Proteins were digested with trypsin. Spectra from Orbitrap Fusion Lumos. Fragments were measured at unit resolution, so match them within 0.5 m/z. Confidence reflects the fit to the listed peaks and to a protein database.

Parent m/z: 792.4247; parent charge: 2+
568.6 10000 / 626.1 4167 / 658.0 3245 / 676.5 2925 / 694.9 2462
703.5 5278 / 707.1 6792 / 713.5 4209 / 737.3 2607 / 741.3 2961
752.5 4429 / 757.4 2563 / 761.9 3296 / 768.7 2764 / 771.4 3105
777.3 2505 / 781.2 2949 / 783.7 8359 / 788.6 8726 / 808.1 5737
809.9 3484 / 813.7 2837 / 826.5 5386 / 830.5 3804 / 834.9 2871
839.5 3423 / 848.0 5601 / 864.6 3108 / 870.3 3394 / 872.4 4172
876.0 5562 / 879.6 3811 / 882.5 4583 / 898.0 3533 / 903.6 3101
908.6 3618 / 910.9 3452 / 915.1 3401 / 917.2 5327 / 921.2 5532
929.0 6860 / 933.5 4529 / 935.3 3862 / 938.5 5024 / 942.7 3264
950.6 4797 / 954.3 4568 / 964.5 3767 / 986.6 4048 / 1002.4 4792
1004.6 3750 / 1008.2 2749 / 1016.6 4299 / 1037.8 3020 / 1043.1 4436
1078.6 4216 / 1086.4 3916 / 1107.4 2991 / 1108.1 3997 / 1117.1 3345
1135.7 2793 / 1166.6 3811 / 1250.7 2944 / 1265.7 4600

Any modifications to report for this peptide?
Nope.

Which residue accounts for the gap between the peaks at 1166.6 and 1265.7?
Measured gap 99.1 versus residue mass 99.1: a match to valine (V).

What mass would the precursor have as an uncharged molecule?
It comes to 1582.835 Da, via (m/z − 1.00728) × 2.

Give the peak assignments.
y8	882.5
y10 +PV	1078.6
y11 +G	1135.7
y12 +D	1250.7
b8	839.5
b9 +D	954.3
b11 +VI	1166.6
b12 +V	1265.7
precursor-H2O++	783.7

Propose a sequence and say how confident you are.
GLYDGPVHDVIVTAK, probability 99%

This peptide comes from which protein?
Dihydropyrimidinase-related protein 4 isoform X1 (DPYSL4, A0ABM5G1G1), residues 612 to 626.

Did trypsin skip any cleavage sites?
Missed sites: 0.